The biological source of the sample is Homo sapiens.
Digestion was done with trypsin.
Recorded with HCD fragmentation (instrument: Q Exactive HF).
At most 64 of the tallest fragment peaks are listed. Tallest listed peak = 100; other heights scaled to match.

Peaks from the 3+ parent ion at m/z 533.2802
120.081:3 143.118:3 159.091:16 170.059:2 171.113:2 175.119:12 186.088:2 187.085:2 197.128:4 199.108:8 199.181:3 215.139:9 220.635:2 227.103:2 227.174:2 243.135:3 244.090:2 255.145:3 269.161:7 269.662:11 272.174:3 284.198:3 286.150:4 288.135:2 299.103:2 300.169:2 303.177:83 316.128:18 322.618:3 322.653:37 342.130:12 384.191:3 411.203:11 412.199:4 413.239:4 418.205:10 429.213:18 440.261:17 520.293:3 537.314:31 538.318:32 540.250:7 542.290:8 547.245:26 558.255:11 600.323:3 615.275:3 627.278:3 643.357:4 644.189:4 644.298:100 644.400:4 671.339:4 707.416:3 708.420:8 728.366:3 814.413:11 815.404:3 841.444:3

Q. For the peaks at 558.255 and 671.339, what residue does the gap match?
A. The two peaks differ by 113.084; this matches leucine or isoleucine (L/I), residue mass 113.084.

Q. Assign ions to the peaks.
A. 175.12: y1+ | 303.18: y2+ | 418.21: y3+ | 547.25: y4+ | 644.30: y5+ | 322.65: y5++ | 243.14: b2+ | 429.21: b3+ | 558.26: b4+ | 671.34: b5+ | 841.44: b7+ | 286.15: y2-NH3+ | 627.28: y5-NH3+ | 411.20: b3-H2O+ | 540.25: b4-H2O+ | 215.14: a2+ | 143.12: int. IG-CO | 171.11: int. IG | 199.11: int. PE-CO | 199.18: int. LI-CO | 227.10: int. PE | 227.17: int. LI | 244.09: int. DQ | 272.17: int. IW-CO | 284.20: int. LIG | 288.14: int. WE-CO | 300.17: int. IW | 316.13: int. WE | 342.13: int. PED | 413.24: int. ELIG | 159.09: W immonium

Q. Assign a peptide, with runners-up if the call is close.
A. EIWELIGIPEDQR
Probability correct: 0.99

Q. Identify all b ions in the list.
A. b2, b3, b4, b5 and b7.

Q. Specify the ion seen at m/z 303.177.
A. Peak at m/z 303.177, assigned y2+: the last 2 residues (QR), charge 1+.

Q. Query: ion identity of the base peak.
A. The peak at m/z 644.298 is y5+: the last 5 residues (PEDQR), charge 1+.